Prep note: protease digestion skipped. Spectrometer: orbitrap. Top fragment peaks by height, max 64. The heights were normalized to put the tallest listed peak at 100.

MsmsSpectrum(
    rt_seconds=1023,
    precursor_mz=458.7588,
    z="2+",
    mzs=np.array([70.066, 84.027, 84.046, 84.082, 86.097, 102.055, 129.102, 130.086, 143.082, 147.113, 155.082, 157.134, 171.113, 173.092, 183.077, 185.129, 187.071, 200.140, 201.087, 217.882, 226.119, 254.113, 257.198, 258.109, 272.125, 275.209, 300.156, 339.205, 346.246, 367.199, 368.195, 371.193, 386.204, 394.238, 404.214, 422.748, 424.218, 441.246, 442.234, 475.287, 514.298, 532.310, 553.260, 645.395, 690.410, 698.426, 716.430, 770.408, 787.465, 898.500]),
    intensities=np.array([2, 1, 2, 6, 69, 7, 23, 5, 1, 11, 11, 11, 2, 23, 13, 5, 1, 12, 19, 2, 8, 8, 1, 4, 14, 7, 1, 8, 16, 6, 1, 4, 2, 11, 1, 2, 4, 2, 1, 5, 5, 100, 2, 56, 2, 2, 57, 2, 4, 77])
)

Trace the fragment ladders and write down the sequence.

A neutral mass of 915.503 Da follows from the precursor at m/z 458.7588 with charge 2+.

We read the y series from the C-terminus, starting from water plus a proton (19.018):
y1 147.113: +128.095 = K
y2 275.209: +128.096 = K
y3 346.246: +71.037 = A
y4 475.287: +129.041 = E
y5 532.310: +57.023 = G
y6 645.395: +113.085 = L/I
y7 716.430: +71.035 = A
y8 787.465: +71.035 = A
Last y -> MH+ (whole peptide): 129.05 = E

b-ion ladder, read starting at the N-terminus, from a single proton (1.007):
b2 201.087: +200.080 = possibly A + E, or C + P (order not shown)
b3 272.125: +71.038 = A
b5 442.234: +170.109 = possibly A + V, or G + L/I (order not shown)
b? 770.408: +328.174 = an unassigned stretch
The whole peptide (MH+ - H2O) lies 128.09 above the last b ion, matching K

So the match is EAALGEAKK, and its mass works out to 915.503 Da. The mass differences alone cannot distinguish L from I.

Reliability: secure
Matched peaks: immonium E-H2O 84.05, immonium K-NH3 84.08, immonium L/I 86.10, a1 102.06, y1-H2O 129.10, y1-NH3 130.09, internal AA 143.08, y1 147.11, internal AL-CO 157.13, internal LG 171.11, a2 173.09, b2-H2O 183.08, internal AL 185.13, internal GE 187.07, internal AK 200.14, b2 201.09, b3-H2O 254.11, y2-H2O 257.20, internal GEA 258.11, b3 272.13, y2 275.21, internal LGE 300.16, y3 346.25, b4-H2O 367.20, internal ALGE 371.19, internal GEAK 386.20, y8++ 394.24, b5-H2O 424.22, b5 442.23, y4 475.29, y5-H2O 514.30, y5 532.31, b6-H2O 553.26, y6 645.40, y7-H2O 698.43, y7 716.43, b8 770.41, y8 787.47